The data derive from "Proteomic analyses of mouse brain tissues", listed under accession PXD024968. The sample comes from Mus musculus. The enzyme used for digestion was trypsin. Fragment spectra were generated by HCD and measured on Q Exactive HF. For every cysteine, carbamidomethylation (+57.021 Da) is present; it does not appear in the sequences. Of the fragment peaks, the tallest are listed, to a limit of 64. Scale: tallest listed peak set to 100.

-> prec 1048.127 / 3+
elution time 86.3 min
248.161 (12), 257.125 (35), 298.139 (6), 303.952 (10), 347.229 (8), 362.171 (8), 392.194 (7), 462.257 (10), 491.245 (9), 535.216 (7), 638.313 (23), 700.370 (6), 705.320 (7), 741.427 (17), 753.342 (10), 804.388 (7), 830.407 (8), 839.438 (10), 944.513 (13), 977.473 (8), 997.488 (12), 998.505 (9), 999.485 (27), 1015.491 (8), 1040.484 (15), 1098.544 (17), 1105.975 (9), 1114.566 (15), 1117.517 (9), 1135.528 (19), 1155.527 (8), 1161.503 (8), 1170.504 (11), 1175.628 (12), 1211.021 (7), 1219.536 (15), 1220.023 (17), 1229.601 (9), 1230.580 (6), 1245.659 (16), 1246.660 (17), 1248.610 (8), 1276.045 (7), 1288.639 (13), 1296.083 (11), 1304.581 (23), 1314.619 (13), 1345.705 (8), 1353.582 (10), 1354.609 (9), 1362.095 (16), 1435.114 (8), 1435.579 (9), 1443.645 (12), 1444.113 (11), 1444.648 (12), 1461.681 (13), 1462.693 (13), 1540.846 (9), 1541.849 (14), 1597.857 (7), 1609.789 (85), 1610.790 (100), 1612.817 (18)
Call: AGQYDGLVELATICALCNDSSLDFNETK with a calcium ion in place of two protons (+37.947 Da); the site is not settled, 0.40
Observed mass: 3141.359 Da
Matched peaks: 248.161 is y2, 257.125 is b3, 491.245 is y4, 535.216 is b5, 638.313 is y5, 705.320 is b7, 753.342 is y6, 804.388 is b8, 1040.484 is y9, 1155.527 is y10, 1211.021 is y21-NH3(2+), 1219.536 is y21(2+), 1296.083 is y23-NH3(2+), 1304.581 is y23(2+), 1353.582 is y24-NH3(2+), 1362.095 is y24(2+), 1435.114 is y25-NH3(2+), 1443.645 is y25(2+)